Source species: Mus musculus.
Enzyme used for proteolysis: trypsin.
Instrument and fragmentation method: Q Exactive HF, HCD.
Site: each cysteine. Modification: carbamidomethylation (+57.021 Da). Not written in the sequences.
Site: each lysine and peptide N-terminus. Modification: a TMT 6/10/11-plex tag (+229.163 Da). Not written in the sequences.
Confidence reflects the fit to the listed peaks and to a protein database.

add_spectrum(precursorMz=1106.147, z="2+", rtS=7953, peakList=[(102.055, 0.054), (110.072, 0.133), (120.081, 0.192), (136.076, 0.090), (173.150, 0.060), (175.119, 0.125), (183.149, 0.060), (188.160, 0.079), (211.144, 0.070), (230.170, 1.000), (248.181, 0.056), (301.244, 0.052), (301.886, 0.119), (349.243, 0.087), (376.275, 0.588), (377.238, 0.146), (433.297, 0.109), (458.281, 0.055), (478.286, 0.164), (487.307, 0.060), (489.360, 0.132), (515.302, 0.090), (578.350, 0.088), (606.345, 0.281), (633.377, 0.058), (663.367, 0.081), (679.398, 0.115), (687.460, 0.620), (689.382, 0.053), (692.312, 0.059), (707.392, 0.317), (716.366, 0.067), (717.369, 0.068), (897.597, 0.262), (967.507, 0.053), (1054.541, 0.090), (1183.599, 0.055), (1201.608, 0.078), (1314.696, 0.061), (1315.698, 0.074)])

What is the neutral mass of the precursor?
2210.279 Da, i.e. (m/z − 1.00728) × 2.

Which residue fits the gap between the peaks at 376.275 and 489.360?
Peak-to-peak difference 113.085; matches leucine or isoleucine (L/I), residue mass 113.084.

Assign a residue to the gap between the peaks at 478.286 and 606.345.
That is a gap of 128.059, so it matches glutamine (Q) (residue mass 128.059).

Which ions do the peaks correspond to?
376.275 is y1, 489.360 is y2, 687.460 is y4, 897.597 is y6, 377.238 is b1, 478.286 is b2, 606.345 is b3, 707.392 is b4, 967.507 is b6, 1054.541 is b7, 1201.608 is b8, 1314.696 is b9, 689.382 is b4-H2O, 1183.599 is b8-H2O, 349.243 is a1, 578.350 is a3, 679.398 is a4, 183.149 is internal-LP-CO, 211.144 is internal-LP, 120.081 is immonium F, 136.076 is immonium Y, 230.170 is cleaved tag, 1315.698 is b9 isotope

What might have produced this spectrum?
{"FTQTPYSFLPLPTIK": "99%"}

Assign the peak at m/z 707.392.
m/z 707.392 is b4: the first 4 residues (FTQT), charge 1+.